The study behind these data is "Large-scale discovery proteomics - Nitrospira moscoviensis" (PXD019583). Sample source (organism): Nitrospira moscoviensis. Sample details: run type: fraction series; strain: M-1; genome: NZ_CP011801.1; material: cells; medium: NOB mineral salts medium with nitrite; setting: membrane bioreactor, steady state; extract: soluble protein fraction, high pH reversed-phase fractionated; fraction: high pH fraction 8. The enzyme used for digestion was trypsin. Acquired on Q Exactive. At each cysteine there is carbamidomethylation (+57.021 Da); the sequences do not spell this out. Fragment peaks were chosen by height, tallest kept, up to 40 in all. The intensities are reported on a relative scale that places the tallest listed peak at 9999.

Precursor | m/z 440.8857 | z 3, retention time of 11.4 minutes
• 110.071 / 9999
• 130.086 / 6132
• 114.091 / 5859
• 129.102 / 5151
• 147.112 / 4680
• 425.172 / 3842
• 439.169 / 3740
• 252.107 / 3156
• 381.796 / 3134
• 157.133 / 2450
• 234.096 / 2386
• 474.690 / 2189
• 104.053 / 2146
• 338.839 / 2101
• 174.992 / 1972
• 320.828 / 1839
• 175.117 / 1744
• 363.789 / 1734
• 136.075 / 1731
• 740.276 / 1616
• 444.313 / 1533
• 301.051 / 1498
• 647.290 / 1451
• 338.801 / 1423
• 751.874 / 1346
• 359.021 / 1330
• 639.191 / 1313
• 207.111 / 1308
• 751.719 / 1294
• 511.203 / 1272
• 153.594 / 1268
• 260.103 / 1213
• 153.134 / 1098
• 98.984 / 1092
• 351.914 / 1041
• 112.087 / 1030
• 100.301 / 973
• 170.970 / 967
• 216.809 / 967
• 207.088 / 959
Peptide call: GGHMQNDHALLK (confidence 0.99)
Modifications: none
Calculated mass: 1319.6405 Da
Precursor error: -3.9 ppm
Intensity explained: 49%
Bonds covered: 6 of 11
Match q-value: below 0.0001
Source protein: Succinate dehydrogenase/fumarate reductase, flavoprotein subunit (sdhA or nadB, A0A0K2G833)
Organism: Nitrospira moscoviensis
Order taken from the database: G1-H3, M4-Q5, N6-D7
Identified fragments: 104.053 is immonium M, 110.071 is immonium H, 129.102 is y1-H2O, 130.086 is y1-NH3, 147.112 is y1, 234.096 is b3-H2O, 252.107 is b3, 260.103 is internal MQ, 439.169 is b8++, 444.313 is y4, 474.690 is b9++, 511.203 is b5, 740.276 is b7